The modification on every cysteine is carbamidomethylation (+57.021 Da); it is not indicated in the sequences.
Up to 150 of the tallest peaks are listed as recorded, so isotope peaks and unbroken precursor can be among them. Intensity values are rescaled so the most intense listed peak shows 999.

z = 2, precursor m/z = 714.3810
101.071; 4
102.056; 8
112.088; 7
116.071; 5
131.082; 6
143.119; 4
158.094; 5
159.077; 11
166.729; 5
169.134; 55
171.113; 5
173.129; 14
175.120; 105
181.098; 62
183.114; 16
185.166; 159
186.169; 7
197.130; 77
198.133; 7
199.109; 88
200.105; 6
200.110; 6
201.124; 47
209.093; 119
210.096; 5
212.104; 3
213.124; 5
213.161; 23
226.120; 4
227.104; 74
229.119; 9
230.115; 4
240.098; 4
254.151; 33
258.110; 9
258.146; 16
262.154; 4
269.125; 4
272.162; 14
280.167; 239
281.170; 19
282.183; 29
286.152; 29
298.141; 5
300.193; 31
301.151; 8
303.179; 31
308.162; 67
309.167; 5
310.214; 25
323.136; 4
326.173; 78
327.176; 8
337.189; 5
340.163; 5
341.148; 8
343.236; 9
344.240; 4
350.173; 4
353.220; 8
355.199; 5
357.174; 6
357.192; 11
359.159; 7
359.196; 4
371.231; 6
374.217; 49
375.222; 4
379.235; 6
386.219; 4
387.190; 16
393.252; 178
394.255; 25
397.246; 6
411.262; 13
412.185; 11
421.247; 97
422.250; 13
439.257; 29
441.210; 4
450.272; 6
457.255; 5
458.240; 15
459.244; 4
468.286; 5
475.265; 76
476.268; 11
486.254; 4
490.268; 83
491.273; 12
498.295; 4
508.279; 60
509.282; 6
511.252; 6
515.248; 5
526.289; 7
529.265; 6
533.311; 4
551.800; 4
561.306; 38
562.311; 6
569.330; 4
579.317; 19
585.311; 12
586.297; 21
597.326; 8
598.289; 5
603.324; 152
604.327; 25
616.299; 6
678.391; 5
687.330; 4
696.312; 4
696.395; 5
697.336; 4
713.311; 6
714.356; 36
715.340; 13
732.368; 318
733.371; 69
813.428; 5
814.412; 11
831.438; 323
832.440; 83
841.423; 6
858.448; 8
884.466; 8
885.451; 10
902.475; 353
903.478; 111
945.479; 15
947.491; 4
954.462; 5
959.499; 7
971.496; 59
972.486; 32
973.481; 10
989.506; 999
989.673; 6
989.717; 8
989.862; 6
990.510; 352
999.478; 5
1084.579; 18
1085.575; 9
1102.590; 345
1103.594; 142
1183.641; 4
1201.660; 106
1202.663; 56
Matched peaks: 175.120 is y1 +R, 303.179 is y2 +Q, 374.217 is y3 +A, 475.265 is y4 +T, 603.324 is y5 +Q, 732.368 is y6 +E, 831.438 is y7 +V, 902.475 is y8 +A, 989.506 is y9 +S, 1102.590 is y10 +I, 551.800 is y10++, 1201.660 is y11 +V, 227.104 is b2 +EP, 326.173 is b3 +V, 439.257 is b4 +I, 526.289 is b5 +S, 597.326 is b6 +A, 696.395 is b7 +V, 158.094 is y1-NH3, 286.152 is y2-NH3, 357.192 is y3-NH3, 457.255 is y4-H2O, 458.240 is y4-NH3, 585.311 is y5-H2O, 586.297 is y5-NH3, 813.428 is y7-H2O, 814.412 is y7-NH3, 884.466 is y8-H2O, 885.451 is y8-NH3, 971.496 is y9-H2O, 972.486 is y9-NH3, 486.254 is y9-H2O++, 1084.579 is y10-H2O, 1183.641 is y11-H2O, 209.093 is b2-H2O, 308.162 is b3-H2O, 421.247 is b4-H2O, 508.279 is b5-H2O, 579.317 is b6-H2O, 678.391 is b7-H2O, 102.056 is a1, 199.109 is a2, 411.262 is a4, 498.295 is a5, 569.330 is a6, 131.082 is internal SA-CO, 143.119 is internal AV-CO, 159.077 is internal SA, 169.134 is internal PV-CO, 171.113 is internal AV, 173.129 is internal IS-CO, 183.114 is internal IS-H2O, 185.166 is internal VI-CO, 197.130 is internal PV, 200.105 is internal AQ, 201.124 is internal IS, 212.104 is internal QT-H2O, 213.161 is internal VI, 229.119 is internal VE, 230.115 is internal QT, 240.098 is internal EQ-H2O, 254.151 is internal ISA-H2O, 258.110 is internal EQ, 258.146 is internal SAV, 272.162 is internal ISA, 282.183 is internal VIS-H2O, 300.193 is internal VIS, 301.151 is internal QTA, 310.214 is internal PVI, 341.148 is internal EQT-H2O, 359.159 is internal EQT, 371.231 is internal VISA, 387.190 is internal SAVE, 397.246 is internal PVIS, 468.286 is internal PVISA, 101.071 is immonium Q, 112.088 is immonium R-NH3, 186.169 is internal VI-CO isotope, 198.133 is internal PV isotope, 200.110 is a2 isotope, 210.096 is b2-H2O isotope, 309.167 is b3-H2O isotope, 327.176 is b3 isotope, 375.222 is y3 isotope, 422.250 is b4-H2O isotope, 459.244 is y4-NH3 isotope, 476.268 is y4 isotope, 509.282 is b5-H2O isotope, 604.327 is y5 isotope, 733.371 is y6 isotope, 832.440 is y7 isotope, 903.478 is y8 isotope, 973.481 is y9-NH3 isotope, 1085.575 is y10-H2O isotope, 1103.594 is y10 isotope, 1202.663 is y11 isotope
Possible sequences: {"EPVISAVEQTAQR": 0.99}
Calculated mass: 1426.7416 Da
Mass error: +4.1 ppm
Matched intensity: 80%
Cleavages seen: 11 of 12
From protein: Titin (TTN, Q8WZ42)
Species: Homo sapiens
Neutral mass: 1426.747 Da
Residues the ladder does not order: E1-P2

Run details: Sample from Homo sapiens. Recorded for this sample: clinical group: histologically normal; time: adult; material: heart; extract: basic reversed-phase peptide fractionation; method: basic reversed-phase fractionation, LTQ Orbitrap Velos; fraction: 24. The enzyme used for digestion was trypsin. Peptides were fragmented with HCD.